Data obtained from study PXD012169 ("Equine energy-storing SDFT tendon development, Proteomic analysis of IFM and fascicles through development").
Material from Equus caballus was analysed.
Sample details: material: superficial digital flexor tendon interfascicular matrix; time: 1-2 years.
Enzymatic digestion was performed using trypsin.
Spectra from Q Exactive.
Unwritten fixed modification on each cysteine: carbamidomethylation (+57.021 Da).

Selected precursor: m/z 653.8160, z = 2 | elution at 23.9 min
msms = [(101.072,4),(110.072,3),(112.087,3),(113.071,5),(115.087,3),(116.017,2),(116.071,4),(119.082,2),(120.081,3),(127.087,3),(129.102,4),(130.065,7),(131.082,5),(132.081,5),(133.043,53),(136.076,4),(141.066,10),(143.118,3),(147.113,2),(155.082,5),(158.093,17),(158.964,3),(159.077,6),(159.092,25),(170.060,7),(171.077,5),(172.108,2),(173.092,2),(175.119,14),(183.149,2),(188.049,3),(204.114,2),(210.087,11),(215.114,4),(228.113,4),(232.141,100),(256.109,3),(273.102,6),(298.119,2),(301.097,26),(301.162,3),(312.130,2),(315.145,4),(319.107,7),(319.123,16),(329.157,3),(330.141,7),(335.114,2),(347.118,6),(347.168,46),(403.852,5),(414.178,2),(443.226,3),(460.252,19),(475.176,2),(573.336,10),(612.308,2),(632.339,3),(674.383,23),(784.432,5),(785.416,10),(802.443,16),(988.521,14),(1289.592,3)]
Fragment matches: 175.12 [y1 +R], 232.14 [y2 +G], 347.17 [y3 +D], 460.25 [y4 +I], 573.34 [y5 +I], 674.38 [y6 +T], 802.44 [y7 +Q], 988.52 [y8 +W], 159.08 [b2 +GT], 319.11 [b3 +C], 158.09 [y1-NH3], 215.11 [y2-NH3], 329.16 [y3-H2O], 330.14 [y3-NH3], 443.23 [y4-NH3], 784.43 [y7-H2O], 785.42 [y7-NH3], 141.07 [b2-H2O], 301.10 [b3-H2O], 131.08 [a2], 315.15 [WQ internal], 319.12 [CW-CO internal], 347.12 [CW internal], 475.18 [CWQ internal], 101.07 [immonium Q], 112.09 [immonium R-NH3], 133.04 [immonium C(cam)], 159.09 [immonium W]
Candidates, best first:
1. GTCWQTIIDGR [99%]
Calculated mass: 1305.6136 Da
Matched intensity: 78%
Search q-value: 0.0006
Organism: Equus caballus
Neutral mass: 1305.617 Da